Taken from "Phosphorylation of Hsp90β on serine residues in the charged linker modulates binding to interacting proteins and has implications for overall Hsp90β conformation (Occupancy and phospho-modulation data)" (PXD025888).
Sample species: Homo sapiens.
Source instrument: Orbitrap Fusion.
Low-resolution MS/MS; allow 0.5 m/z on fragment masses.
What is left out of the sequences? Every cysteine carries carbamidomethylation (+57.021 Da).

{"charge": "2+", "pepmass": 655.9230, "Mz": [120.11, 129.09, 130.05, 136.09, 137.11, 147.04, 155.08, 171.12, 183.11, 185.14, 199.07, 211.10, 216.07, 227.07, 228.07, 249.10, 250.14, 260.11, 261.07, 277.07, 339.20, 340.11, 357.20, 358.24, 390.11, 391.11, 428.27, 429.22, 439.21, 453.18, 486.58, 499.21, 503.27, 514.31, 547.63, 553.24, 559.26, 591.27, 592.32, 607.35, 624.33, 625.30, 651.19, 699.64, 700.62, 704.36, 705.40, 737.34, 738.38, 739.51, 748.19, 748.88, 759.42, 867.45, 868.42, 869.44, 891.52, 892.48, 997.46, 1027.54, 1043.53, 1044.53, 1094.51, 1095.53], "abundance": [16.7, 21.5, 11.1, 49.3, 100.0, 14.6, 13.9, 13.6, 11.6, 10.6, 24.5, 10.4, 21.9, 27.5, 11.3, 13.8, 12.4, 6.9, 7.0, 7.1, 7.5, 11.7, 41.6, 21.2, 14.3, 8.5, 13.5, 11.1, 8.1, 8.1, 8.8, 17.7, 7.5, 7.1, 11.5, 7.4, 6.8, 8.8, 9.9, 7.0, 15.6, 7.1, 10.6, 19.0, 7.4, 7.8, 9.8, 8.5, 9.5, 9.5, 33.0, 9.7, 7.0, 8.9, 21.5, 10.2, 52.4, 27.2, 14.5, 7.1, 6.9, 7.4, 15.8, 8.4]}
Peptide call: not identified
Measured neutral mass: 1309.831 Da